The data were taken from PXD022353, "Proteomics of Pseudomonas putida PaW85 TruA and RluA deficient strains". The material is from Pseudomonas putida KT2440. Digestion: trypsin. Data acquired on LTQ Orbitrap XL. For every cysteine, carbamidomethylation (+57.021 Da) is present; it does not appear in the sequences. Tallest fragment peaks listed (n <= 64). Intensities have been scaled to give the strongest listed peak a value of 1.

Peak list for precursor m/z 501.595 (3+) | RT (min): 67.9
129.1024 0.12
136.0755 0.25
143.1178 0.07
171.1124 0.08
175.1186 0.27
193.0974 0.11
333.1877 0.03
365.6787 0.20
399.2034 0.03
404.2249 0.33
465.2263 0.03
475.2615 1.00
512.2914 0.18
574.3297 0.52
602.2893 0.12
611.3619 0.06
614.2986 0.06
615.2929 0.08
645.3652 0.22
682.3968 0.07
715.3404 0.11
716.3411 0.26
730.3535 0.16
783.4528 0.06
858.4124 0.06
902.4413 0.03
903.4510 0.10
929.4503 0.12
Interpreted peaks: 136.0755 = immonium Y | 143.1178 = internal AV-CO | 171.1124 = internal AV | 175.1186 = y1 | 333.1877 = y3 | 365.6787 = b6++ | 404.2249 = y4 | 465.2263 = b8++ | 475.2615 = y5 | 574.3297 = y6 | 602.2893 = b5 | 645.3652 = y7 | 730.3535 = b6 | 858.4124 = b7 | 929.4503 = b8
Top candidate: IHTSYQQAVAATGR (prob. 99%)
Modifications: none | Chemical formula: C64H103N21O21 | Bonds covered: 8 of 13 | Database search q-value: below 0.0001 | Taxon: Pseudomonas putida | Precursor neutral mass: 1501.763 Da | Order taken from the database: I1-Y5, T12-G13